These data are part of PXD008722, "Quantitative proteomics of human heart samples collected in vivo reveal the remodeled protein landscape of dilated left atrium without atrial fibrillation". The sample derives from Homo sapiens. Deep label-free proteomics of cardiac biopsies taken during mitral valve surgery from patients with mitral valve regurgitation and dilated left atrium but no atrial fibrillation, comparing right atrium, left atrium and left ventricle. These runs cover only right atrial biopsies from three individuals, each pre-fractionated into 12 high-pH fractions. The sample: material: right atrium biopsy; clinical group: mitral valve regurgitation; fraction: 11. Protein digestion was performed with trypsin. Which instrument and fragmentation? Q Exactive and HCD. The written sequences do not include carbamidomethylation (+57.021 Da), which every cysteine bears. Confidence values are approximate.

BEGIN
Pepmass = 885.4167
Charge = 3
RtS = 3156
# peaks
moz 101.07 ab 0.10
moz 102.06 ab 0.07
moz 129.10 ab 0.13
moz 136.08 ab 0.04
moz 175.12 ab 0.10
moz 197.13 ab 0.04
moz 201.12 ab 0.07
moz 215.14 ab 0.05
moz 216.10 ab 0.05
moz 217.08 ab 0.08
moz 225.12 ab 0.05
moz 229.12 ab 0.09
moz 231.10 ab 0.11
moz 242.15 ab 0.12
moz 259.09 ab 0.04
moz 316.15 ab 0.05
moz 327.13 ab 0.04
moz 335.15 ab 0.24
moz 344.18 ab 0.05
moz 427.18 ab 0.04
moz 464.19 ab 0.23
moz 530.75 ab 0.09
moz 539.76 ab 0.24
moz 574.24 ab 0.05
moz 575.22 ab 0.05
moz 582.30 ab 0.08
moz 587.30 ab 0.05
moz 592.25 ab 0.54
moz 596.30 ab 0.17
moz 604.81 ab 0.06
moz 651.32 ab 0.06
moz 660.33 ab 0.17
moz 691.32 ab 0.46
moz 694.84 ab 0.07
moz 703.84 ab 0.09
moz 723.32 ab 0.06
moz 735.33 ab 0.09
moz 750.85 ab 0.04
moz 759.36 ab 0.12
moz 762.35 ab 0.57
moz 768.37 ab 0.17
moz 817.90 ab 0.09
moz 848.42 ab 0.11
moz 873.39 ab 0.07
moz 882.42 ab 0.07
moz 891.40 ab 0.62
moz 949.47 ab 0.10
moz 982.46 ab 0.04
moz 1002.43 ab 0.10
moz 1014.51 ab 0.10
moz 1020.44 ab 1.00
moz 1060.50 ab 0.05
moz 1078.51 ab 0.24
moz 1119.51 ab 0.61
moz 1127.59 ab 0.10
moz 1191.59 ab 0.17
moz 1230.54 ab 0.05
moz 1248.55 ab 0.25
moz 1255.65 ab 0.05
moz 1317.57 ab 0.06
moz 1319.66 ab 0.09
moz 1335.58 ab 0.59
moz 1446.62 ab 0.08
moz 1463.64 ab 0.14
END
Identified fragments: 175.12 y1 | 335.15 y2 | 464.19 y3 | 592.25 y4 | 691.32 y5 | 762.35 y6 | 891.40 y7 | 1020.44 y8 | 1119.51 y9 | 1248.55 y10 | 1335.58 y11 | 1463.64 y12 | 129.10 b2(2+) | 735.33 b6 | 848.42 b7 | 949.47 b8 | 1078.51 b9 | 539.76 b9(2+) | 1191.59 b10 | 596.30 b10(2+) | 1319.66 b11 | 660.33 b11(2+) | 703.84 b12(2+) | 768.37 b13(2+) | 817.90 b14(2+) | 882.42 b15(2+) | 982.46 b17(2+) | 574.24 y4-H2O | 575.22 y4-NH3 | 873.39 y7-H2O | 1002.43 y8-H2O | 1230.54 y10-H2O | 1317.57 y11-H2O | 1446.62 y12-NH3 | 723.32 y12-H2O(2+) | 1014.51 b9-CH4SO | 1060.50 b9-H2O | 530.75 b9-H2O(2+) | 1127.59 b10-CH4SO | 587.30 b10-H2O(2+) | 1255.65 b11-CH4SO | 651.32 b11-H2O(2+) | 694.84 b12-H2O(2+) | 759.36 b13-H2O(2+) | 197.13 internal LT-H2O | 201.12 internal DL-CO | 215.14 internal LT | 216.10 internal QS | 217.08 internal ES | 229.12 internal DL | 231.10 internal TQ[Deamidated] | 242.15 internal LQ | 259.09 internal EE | 316.15 internal SDL | 344.18 internal LTQ[Deamidated] | 101.07 imm Q | 102.06 imm E
Sequence: KKM[Oxidation]ESDLTQ[Deamidated]LQSEVEEAVQECR
Chance of being right: 0.99
Other contenders: -
Theoretical neutral mass: 2653.2211 Da | Explained intensity: 96% | Bonds covered: 17 of 21 | Taxon: Homo sapiens | Precursor neutral mass: 2653.228 Da | Residues the ladder does not order: M3-D6